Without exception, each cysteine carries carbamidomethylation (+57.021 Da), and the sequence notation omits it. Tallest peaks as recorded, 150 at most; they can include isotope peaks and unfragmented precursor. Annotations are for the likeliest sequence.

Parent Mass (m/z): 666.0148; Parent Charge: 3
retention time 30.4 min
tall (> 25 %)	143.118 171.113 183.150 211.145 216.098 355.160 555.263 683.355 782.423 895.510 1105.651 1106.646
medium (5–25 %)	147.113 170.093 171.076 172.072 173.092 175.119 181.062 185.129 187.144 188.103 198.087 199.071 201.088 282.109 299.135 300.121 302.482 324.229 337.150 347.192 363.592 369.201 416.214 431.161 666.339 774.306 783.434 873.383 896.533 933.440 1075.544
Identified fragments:
175.119 y1
369.201 y3
555.263 y5
683.355 y6
782.423 y7
895.510 y8
1105.651 y10
216.098 b2
198.087 b2-18
199.071 b2-17
299.135 b3-18
300.121 b3-17
431.161 b4-17
774.306 b8-18
873.383 b9-18
188.103 a2
173.092 internal-AE-28
183.150 internal-PI-28
201.088 internal-AE
211.145 internal-PI
324.229 internal-PII
1106.646 y10 M+1
Match: QSTMAESGVPIIVKGEGHR [90%]
Calculated monoisotopic mass: 1995.0208 Da
Mass error: +0.9 ppm
Share of listed intensity explained: 67%
Bonds covered: 8 of 18
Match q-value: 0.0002

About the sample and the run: The analysed material came from Microbacterium sp. Sample conditions: strain: HG3. Peptides were produced with trypsin as the protease. Recorded on Q Exactive HF.